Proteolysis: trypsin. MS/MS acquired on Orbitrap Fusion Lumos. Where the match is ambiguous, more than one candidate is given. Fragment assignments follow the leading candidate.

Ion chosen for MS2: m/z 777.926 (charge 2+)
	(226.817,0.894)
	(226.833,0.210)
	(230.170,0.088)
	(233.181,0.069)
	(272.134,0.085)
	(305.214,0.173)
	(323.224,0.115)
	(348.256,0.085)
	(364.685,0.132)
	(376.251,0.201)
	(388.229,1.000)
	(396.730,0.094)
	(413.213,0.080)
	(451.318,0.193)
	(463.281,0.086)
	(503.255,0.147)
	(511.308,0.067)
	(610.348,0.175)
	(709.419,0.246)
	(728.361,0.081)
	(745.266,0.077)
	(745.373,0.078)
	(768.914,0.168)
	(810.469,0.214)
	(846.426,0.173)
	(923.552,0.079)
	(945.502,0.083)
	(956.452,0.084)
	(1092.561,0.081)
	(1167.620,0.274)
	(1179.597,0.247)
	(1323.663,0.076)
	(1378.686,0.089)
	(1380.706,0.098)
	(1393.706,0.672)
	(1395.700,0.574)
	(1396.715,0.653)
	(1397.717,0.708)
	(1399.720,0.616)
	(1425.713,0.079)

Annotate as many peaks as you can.
- y3-NH3, 272.134
- cleaved tag, 305.214
- a1, 348.256
- y7-NH3 2+, 364.685
- b1, 376.251
- y4, 388.229
- b2, 463.281
- y5, 503.255
- b3, 610.348
- b4, 709.419
- y7-NH3, 728.361
- y7, 745.373
- prec-H2O 2+, 768.914
- b5, 810.469
- y8, 846.426
- b6, 923.552
- y9, 945.502
- y10, 1092.561
- b8, 1167.620
- y11, 1179.597
- b11, 1380.706

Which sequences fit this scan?
1) (tmtpro)-ASFVTLQ(deam)DVGGR (confident, 99%)

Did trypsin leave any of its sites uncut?
No missed cleavages.